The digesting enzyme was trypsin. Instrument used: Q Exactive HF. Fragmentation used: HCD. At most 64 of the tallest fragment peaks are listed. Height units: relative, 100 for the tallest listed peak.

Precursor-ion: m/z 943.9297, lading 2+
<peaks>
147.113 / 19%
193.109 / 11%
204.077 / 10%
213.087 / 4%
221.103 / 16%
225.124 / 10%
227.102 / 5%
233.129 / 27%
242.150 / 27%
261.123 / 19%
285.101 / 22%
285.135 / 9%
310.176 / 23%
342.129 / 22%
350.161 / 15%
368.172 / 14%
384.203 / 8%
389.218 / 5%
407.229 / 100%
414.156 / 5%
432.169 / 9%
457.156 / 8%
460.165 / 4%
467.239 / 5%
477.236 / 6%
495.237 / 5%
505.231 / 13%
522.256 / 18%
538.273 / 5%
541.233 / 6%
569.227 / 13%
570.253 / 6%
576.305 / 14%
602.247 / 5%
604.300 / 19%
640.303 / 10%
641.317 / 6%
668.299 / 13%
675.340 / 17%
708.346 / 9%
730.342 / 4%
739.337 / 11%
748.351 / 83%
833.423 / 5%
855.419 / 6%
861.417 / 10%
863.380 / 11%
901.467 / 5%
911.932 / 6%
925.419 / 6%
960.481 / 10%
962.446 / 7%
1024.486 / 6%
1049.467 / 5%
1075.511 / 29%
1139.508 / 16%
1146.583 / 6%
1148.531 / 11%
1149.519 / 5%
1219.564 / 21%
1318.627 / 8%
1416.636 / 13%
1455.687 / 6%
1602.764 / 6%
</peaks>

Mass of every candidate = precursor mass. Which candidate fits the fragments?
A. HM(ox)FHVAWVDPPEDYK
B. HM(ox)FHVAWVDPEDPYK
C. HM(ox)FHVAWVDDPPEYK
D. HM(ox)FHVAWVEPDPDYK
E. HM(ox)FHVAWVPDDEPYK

Choose B, HM(ox)FHVAWVDPEDPYK. Count the b and y ions that match: 19 for A, 21 for B, 19 for C, 17 for D and 17 for E.

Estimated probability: 99%
Peak annotations: 407.23 y3, 748.35 y6, 1075.51 b9-CH4SO, 233.13 int. PY-CO, 310.18 y2, 342.13 int. DPE, 285.10 b2, 1219.56 y10, 147.11 y1, 261.12 int. PY, 604.30 b5-CH4SO, 522.26 y4, 675.34 b6-CH4SO, 221.10 b2-CH4SO, 1139.51 b9, 368.17 b3-CH4SO, 1416.64 b12-CH4SO, 668.30 b5, 569.23 b4, 505.23 y4-NH3, 1148.53 y9, 739.34 b6, 863.38 y7, 640.30 a5, 960.48 b8-CH4SO, 861.42 b7-CH4SO, 432.17 b3, 285.14 int. FH, 1318.63 y11, 457.16 int. DPED, 384.20 int. FHV, 962.45 y8, 541.23 a4, 1602.76 y13, 1024.49 b8, 925.42 b7, 911.93 parent-CH4SO^2, 570.25 b9^2, 1455.69 y12, 227.10 int. PE, 389.22 y3-H2O, 414.16 b3-H2O, 602.25 int. PEDPY, 213.09 int. DP, 730.34 y6-H2O